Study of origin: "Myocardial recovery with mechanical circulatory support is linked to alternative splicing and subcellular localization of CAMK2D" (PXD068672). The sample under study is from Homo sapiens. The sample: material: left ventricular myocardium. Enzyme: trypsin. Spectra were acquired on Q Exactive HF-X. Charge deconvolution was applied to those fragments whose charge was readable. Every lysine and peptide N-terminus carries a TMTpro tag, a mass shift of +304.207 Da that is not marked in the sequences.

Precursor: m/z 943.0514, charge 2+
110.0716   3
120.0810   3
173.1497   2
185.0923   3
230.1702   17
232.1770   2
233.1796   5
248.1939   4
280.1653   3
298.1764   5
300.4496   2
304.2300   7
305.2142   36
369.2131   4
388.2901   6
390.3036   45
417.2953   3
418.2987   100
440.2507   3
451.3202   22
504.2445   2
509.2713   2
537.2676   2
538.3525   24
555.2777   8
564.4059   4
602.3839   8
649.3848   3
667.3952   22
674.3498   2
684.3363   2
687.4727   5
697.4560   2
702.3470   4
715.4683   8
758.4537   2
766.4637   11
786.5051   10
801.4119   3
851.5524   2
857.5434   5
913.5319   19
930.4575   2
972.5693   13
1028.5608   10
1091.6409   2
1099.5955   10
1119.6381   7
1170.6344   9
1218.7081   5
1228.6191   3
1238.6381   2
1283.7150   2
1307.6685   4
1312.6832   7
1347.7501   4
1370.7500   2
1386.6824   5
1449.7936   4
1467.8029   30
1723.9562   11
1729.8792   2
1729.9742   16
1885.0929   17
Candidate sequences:
1. LPSLAADFVESK	0.99
Precursor mass error: +1.5 ppm
Explained intensity: 79%
Bonds covered: 11 of 11
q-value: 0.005
Species: Homo sapiens
Termini: one end was not made by the enzyme
Matched peaks: b1 418.2987, a1 390.3036, whole tag 305.2142, y11 1467.8029, y2 538.3525, y1 451.3202, y3 667.3952, y5 913.5319, prec 1885.0929, b7 972.5693, y4 766.4637, y6 1028.5608, b5 786.5051, y7 1099.5955, y8 1170.6344, internal PSLAAD 555.2777, b4 715.4683, b3 602.3839, b8 1119.6381, internal PSL 298.1764, b9 1218.7081, b6 857.5434, a4 687.4727, b10 1347.7501, internal PSLA 369.2131, y11-H2O 1449.7936, internal PS 185.0923, imm F 120.0810, y3-H2O 649.3848, internal PSL-H2O 280.1653, internal PSLAA 440.2507, y10 1370.7500, y9 1283.7150, a8 1091.6409, b4-H2O 697.4560